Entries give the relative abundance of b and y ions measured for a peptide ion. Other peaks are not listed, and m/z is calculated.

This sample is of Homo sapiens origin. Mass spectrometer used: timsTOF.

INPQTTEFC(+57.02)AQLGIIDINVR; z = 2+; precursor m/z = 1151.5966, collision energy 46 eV
501.314 100 y4
616.341 47 y5
729.425 37 y6
931.452 38 b8
1012.615 42 y9
1140.674 78 y10
1371.741 18 y12

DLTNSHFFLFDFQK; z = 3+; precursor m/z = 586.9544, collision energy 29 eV
229.118 38 b2
330.166 42 b3
422.240 43 y3
531.241 71 b5
537.267 65 y4
658.327 60 y10^2+
668.300 38 b6
669.312 21 b11^2+
684.335 100 y5
715.349 82 y11^2+
765.872 80 y12^2+
797.419 66 y6
815.368 74 b7
944.488 40 y7
962.437 27 b8
1075.521 52 b9
1091.556 32 y8

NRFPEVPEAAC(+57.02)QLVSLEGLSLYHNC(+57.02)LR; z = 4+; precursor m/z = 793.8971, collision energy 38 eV
271.151 31 b2
288.203 39 y2
350.171 32 y5^2+
372.195 28 b6^2+
418.220 25 b3
448.234 15 y3
485.243 43 b8^2+
515.273 56 b4
520.762 50 b9^2+
531.761 32 y8^2+
556.280 51 b10^2+
562.277 34 y4
588.303 21 y9^2+
616.814 47 y10^2+
636.296 25 b11^2+
644.315 49 b5
681.335 36 y11^2+
699.336 24 y5
700.325 47 b12^2+
737.877 50 y12^2+
743.383 75 b6
756.867 32 b13^2+
781.393 100 y13^2+
830.927 51 y14^2+
862.399 49 y6
887.469 58 y15^2+
906.459 34 b16^2+
951.499 29 y16^2+
969.479 11 b8
975.483 30 y7
1031.514 93 y17^2+
1040.516 35 b9
1062.515 25 y8
1067.033 23 y18^2+
1102.551 25 y19^2+
1111.553 23 b10
1167.073 19 y20^2+
1175.599 16 y9
1215.599 38 y21^2+
1232.620 14 y10
1271.584 45 b11
1329.654 13 y23^2+
1361.663 15 y11
1399.642 17 b12
1561.779 15 y13

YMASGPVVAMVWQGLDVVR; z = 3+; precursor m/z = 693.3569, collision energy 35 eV
366.148 37 b3
488.283 55 y4
601.367 31 y5
658.388 100 y6
706.323 100 b7
786.447 69 y7
805.391 32 b8
813.445 46 y15^2+
876.428 34 b9
972.526 51 y8
1071.595 21 y9
1106.537 22 b11
1202.635 21 y10

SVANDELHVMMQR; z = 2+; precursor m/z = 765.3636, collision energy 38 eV
258.145 45 b3
303.178 100 y2
434.218 59 y3
487.215 47 b5
565.258 55 y4
616.257 62 b6
664.327 55 y5
729.341 73 b7
801.386 57 y6
866.400 58 b8
914.470 35 y7
965.469 22 b9
1043.512 40 y8
1096.509 65 b10
1158.539 57 y9
1227.550 26 b11
1272.582 41 y10
1343.620 21 y11
1355.608 27 b12

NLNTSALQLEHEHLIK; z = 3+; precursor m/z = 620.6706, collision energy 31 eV
373.281 48 y3
388.724 28 y6^2+
510.340 31 y4
530.257 45 b5
573.817 100 y9^2+
630.359 48 y10^2+
639.382 47 y5
665.878 96 y11^2+
709.394 27 y12^2+
744.365 71 b13^2+
759.917 43 y13^2+
776.441 19 y6
816.939 24 y14^2+
857.450 23 b15^2+
905.484 42 y7
1018.568 15 y8
1146.627 19 y9
1259.711 24 y10
1330.748 23 y11
1417.780 24 y12

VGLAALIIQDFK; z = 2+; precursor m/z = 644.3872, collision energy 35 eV
270.181 11 b3
294.181 20 y2
341.218 13 b4
409.208 34 y3
412.255 14 b5
525.340 11 b6
537.267 22 y4
638.424 15 b7
650.351 76 y5
751.508 11 b8
763.435 100 y6
876.519 63 y7
947.556 40 y8
1018.593 40 y9
1131.677 16 y10
1188.699 16 y11

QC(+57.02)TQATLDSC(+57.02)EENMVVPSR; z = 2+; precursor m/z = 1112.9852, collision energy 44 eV
359.204 100 y3
458.272 53 y4
518.203 58 b4
557.341 42 y5
589.240 24 b5
690.288 58 b6
802.424 36 y7
803.372 52 b7
1060.509 47 y9
1636.731 31 y14

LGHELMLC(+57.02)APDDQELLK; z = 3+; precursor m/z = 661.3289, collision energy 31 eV
308.172 15 b3
373.281 25 y3
437.214 24 b4
477.730 33 b8^2+
479.248 100 y8^2+
502.324 37 y4
513.249 80 b9^2+
514.767 23 y9^2+
550.298 39 b5
594.782 50 y10^2+
619.289 20 b11^2+
630.382 17 y5
651.324 16 y11^2+
681.339 23 b6
745.409 29 y6
794.423 23 b7
805.353 30 b14^2+
860.436 49 y7
918.437 35 b16^2+
954.454 44 b8
957.489 86 y8
1025.491 28 b9
1028.526 49 y9
1188.557 14 y10

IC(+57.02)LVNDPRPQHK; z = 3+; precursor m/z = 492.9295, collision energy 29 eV
274.122 51 b2
284.172 25 y2
333.196 33 y5^2+
381.722 100 y6^2+
387.206 25 b3
412.230 10 y3
484.753 42 b8^2+
486.274 13 b4
496.257 50 y8^2+
509.283 25 y4
533.279 20 b9^2+
545.791 68 y9^2+
600.317 11 b5
602.333 97 y10^2+
665.384 8 y5
665.838 33 b11^2+
682.349 76 y11^2+
715.344 14 b6
762.437 61 y6
812.397 13 b7
877.464 24 y7
991.507 12 y8
1090.575 18 y9
1203.659 17 y10

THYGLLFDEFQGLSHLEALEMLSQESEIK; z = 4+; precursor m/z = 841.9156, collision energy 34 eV
467.248 70 y8^2+
532.768 14 y9^2+
572.283 34 b5
597.290 22 y10^2+
605.314 15 y5
685.367 23 b6
733.373 29 y6
753.871 41 y13^2+
820.405 39 y7
933.489 24 y8
994.481 26 b17^2+
1007.512 44 y18^2+
1030.000 52 b18^2+
1064.529 33 y9
1076.505 19 b9
1086.542 30 b19^2+
1151.063 100 b20^2+
1193.572 45 y10
1216.583 55 b21^2+
1267.110 70 y22^2+
1273.125 26 b22^2+

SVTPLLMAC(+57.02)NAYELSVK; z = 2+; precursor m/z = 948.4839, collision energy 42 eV
288.155 70 b3
333.213 76 y3
446.297 41 y4
498.292 52 b5
575.340 59 y5
611.376 92 b6
738.403 43 y6
742.417 47 b7
809.440 34 y7
813.454 49 b8
923.483 18 y8
973.485 39 b9
1083.514 42 y9
1087.527 64 b10
1154.551 100 y10
1158.565 27 b11
1285.592 89 y11
1321.628 24 b12
1398.676 32 y12
1511.760 19 y13
1608.812 28 y14

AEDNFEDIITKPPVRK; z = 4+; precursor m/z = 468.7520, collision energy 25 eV
430.157 17 b4
469.811 47 y8^2+
577.225 25 b5
583.866 100 y10^2+
596.388 29 y5
721.922 39 y12^2+
724.483 14 y6
821.295 18 b7
825.531 20 y7

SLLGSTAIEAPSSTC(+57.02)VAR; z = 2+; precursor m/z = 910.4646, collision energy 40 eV
314.207 42 b3
371.229 37 b4
458.261 55 b5
559.309 28 b6
630.346 34 b7
693.335 32 y6
743.430 30 b8
780.367 27 y7
872.472 33 b9
877.420 100 y8
943.509 30 b10
948.457 22 y9
1040.562 18 b11
1077.499 24 y10
1190.583 75 y11
1261.620 26 y12
1362.668 39 y13
1449.700 53 y14
1506.722 56 y15